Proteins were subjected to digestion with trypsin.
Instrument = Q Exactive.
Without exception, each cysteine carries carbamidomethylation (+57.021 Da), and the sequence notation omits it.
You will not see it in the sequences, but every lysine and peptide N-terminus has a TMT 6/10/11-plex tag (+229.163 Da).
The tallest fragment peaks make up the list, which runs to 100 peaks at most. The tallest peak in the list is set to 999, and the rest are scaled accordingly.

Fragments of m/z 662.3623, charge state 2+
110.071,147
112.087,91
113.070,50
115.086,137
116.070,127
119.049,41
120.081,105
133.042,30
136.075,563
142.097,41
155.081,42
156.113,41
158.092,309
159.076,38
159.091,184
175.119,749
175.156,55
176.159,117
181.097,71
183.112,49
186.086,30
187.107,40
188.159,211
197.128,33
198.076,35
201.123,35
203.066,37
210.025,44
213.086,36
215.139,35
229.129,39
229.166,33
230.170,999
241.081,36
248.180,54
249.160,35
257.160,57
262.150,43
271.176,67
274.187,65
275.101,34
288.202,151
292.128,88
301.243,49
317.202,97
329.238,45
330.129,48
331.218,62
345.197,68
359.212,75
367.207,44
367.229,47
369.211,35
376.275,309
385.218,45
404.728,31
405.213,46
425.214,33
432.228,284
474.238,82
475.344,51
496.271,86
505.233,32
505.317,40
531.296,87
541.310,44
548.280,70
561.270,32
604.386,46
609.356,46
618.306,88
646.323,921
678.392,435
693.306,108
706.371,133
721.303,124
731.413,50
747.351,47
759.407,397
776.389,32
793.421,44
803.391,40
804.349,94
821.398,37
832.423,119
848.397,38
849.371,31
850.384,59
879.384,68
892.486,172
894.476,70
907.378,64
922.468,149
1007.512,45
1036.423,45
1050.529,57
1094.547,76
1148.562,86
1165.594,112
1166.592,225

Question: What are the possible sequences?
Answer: SDVDLYQVR
Match confidence: 99%
Could also be: none in contention

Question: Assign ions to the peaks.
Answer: 175.119 y1 +R; 274.187 y2 +V; 678.392 y5 +LYQ; 793.421 y6 +D; 892.486 y7 +V; 1007.512 y8 +D; 317.202 b1 +S; 432.228 b2 +D; 531.296 b3 +V; 646.323 b4 +D; 759.407 b5 +L; 922.468 b6 +Y; 1050.529 b7 +Q; 158.092 y1-NH3; 257.160 y2-NH3; 385.218 y3-NH3; 548.280 y4-NH3; 776.389 y6-NH3; 731.413 a5; 894.476 a6; 292.128 int. YQ; 330.129 int. DVD; 405.213 int. LYQ; 112.087 R-NH3 immonium; 136.075 Y immonium; 230.170 intact tag

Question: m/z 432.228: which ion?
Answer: The peak at m/z 432.228 is assigned to b2, which represents the first 2 residues (SD), charge 1+.